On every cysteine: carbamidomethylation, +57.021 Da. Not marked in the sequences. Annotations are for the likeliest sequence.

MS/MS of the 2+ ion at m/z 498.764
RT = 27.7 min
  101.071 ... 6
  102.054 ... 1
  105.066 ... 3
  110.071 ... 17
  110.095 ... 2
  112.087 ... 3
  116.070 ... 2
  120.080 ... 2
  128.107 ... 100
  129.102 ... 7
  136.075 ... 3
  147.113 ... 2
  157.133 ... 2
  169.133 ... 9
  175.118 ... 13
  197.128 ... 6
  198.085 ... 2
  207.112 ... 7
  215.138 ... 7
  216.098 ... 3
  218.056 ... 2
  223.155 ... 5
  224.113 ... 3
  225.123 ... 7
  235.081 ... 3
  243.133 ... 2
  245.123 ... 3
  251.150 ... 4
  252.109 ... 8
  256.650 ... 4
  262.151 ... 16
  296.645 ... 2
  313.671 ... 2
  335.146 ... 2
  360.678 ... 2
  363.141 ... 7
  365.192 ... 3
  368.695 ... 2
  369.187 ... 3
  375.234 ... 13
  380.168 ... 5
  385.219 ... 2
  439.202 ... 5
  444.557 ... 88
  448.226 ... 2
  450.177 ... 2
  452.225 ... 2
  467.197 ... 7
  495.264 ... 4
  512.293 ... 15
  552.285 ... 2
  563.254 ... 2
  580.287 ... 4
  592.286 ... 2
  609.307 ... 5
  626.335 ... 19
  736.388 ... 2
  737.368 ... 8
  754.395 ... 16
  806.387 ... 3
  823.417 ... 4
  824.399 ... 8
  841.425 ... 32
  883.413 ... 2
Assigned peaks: imm Q at 101.071 | imm H at 110.071 | imm R-NH3 at 112.087 | a1 at 128.107 | y1 at 175.118 | internal SQ-H2O at 198.085 | a2 at 215.138 | internal SQ at 216.098 | internal HI-CO at 223.155 | internal NH-CO at 224.113 | b2-H2O at 225.123 | b2 at 243.133 | y2-NH3 at 245.123 | internal HI at 251.150 | internal NH at 252.109 | y4^2+ at 256.650 | y2 at 262.151 | y5^2+ at 313.671 | internal NHI at 365.192 | y6-H2O^2+ at 368.695 | y6-NH3^2+ at 369.187 | y3 at 375.234 | internal QNH at 380.168 | internal NHIS at 452.225 | internal SQNH at 467.197 | y4-NH3 at 495.264 | y4 at 512.293 | y5-NH3 at 609.307 | y5 at 626.335 | y6-H2O at 736.388 | y6-NH3 at 737.368 | y6 at 754.395 | y7-H2O at 823.417 | y7-NH3 at 824.399 | y7 at 841.425
Possible identities:
* [+42.0106]-LSQNHISR 99%
PTMs: acetylation on the N-terminus; Calculated monoisotopic mass: 995.5148 Da; Matched intensity: 67%; Source protein: Prolargin (PRELP, P51888); Taxon: Homo sapiens; Residues the ladder does not order: none

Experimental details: Sample organism: Homo sapiens. Digestion was done with trypsin. Fragmentation was carried out by HCD.